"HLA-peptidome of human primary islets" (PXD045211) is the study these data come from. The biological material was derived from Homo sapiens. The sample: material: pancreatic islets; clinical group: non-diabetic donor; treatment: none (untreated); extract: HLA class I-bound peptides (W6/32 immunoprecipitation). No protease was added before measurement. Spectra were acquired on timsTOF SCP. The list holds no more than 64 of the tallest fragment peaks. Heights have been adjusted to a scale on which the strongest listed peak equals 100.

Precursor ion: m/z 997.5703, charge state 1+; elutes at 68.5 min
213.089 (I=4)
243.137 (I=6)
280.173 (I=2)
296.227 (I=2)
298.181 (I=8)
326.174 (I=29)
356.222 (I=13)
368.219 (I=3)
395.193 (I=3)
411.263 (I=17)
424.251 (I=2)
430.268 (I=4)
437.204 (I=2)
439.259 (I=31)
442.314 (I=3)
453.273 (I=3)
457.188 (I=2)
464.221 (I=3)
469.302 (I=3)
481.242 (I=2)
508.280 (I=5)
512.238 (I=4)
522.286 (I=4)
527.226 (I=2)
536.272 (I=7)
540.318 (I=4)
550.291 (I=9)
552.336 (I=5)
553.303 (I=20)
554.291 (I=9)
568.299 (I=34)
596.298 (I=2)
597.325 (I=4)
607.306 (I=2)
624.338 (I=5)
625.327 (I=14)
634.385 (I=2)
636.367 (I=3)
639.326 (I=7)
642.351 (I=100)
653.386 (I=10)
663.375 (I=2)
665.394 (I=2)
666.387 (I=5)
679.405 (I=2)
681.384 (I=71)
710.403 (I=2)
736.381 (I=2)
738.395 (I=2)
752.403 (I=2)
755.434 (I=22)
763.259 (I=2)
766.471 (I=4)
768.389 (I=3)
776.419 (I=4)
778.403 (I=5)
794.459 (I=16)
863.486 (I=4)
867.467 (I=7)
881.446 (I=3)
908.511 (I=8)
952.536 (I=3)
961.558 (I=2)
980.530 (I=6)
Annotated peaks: y4 = 430.268, y6 = 642.351, y7 = 755.434, b2 = 243.137, b3 = 356.222, b4 = 453.273, b5 = 568.299, b6 = 681.384, b7 = 794.459, b8 = 908.511, y6-H2O = 624.338, y6-NH3 = 625.327, y7-NH3 = 738.395, b5-H2O = 550.291, b6-H2O = 663.375, a6 = 653.386, a7 = 766.471, prec-NH3 = 980.530, internal PD = 213.089, internal IPD = 326.174, internal IPDI = 439.259, internal PDILN = 553.303
Top candidate: LEIPDILNA
Probability correct: 99%
Molecular formula: C45H76N10O15 | Matched intensity: 72% | Bond coverage: 7 of 8 | Protein match: Translation machinery-associated protein 16 (TMA16, Q96EY4) | Measured neutral mass: 996.563 Da | Order not fixed by the main ion series: L1-E2